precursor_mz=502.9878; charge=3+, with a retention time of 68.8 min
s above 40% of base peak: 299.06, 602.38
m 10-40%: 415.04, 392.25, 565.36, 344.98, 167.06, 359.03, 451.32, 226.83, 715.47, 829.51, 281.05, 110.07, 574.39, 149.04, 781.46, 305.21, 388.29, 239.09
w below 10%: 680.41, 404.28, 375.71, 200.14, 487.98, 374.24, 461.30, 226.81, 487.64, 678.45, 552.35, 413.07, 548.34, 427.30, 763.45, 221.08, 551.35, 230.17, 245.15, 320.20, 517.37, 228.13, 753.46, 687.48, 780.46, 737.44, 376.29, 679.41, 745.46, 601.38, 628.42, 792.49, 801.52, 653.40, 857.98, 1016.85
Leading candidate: (tmtpro)-SPLLNINK(tmtpro)
Reliability: confident
Could also be: -
Modifications: a TMTpro tag on the N-terminus and a TMTpro tag on K8; Elemental formula: C56[13C]14H121N13[15N]4O18; Calculated monoisotopic mass: 1505.9427 Da; Precursor mass error: -0.7 ppm; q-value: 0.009; Protein match: nitrite reductase (cytochrome; ammonia-forming) (nrfA, Q6MJF3); Position in protein: 337-344; Residues whose order the peaks leave open: P2-L3
Fragment assignments:
305.21 → tag ion
392.25 → b1
451.32 → y1
461.30 → a2
548.34 → y2-NH3
551.35 → internal PLLNI
565.36 → y2
574.39 → a3
602.38 → b3
678.45 → y3
687.48 → a4
715.47 → b4
792.49 → y4
801.52 → a5
829.51 → b5

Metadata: The biological material was derived from Bdellovibrio bacteriovorus HD100. The sample: strain: HD100 and K-12 MG1655; material: cell pellet; genotype: wild type; medium: Ca/HEPES buffer. Proteins were subjected to digestion with trypsin. Spectra from Orbitrap Fusion Lumos.